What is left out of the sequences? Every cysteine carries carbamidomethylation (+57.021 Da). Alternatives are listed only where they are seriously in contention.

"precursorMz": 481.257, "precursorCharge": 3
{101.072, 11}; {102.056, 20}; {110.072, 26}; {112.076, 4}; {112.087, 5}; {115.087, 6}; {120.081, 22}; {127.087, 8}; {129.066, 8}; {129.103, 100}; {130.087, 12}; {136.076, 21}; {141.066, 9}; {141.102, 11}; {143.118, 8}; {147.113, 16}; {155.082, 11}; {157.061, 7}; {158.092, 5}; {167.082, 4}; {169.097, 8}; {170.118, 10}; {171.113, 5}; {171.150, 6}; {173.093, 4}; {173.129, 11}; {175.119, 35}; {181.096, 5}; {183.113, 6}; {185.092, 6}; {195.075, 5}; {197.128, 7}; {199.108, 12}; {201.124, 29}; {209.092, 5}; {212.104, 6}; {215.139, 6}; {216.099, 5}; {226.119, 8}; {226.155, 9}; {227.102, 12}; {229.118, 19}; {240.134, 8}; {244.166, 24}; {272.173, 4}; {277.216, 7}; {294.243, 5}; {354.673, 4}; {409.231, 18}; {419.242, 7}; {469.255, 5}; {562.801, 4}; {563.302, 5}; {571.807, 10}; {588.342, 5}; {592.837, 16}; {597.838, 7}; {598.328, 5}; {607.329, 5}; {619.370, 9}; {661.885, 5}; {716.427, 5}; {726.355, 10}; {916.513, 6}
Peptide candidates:
* VEAPETNIDKTPK (prob. 0.99)
Chemical formula: C62H104N16O23; Calculated monoisotopic mass: 1440.7460 Da; Explained intensity: 38%; Bonds covered: 6 of 12; Order not shown by the fragments: V1-E2, P4-E5, T6-I8, D9-T11
Identified fragments: 102.056 -> imm. E | 129.103 -> y1-H2O | 130.087 -> y1-NH3 | 147.113 -> y1 | 201.124 -> a2 | 226.155 -> y2-H2O | 229.118 -> b2 | 244.166 -> y2 | 562.801 -> y10-H2O^2+ | 563.302 -> y10-NH3^2+ | 571.807 -> y10^2+ | 588.342 -> y5 | 598.328 -> y11-H2O^2+ | 607.329 -> y11^2+ | 916.513 -> y8

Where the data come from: Biological source: Homo sapiens. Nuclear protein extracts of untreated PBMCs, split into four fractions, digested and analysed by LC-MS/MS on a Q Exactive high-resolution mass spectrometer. Conditions of this sample: material: peripheral blood mononuclear cells; treatment: untreated control; extract: nuclear proteins; method: Q Exactive LC-MS/MS. The peptides come from proteins digested with trypsin. The technique used to fragment the peptides was HCD.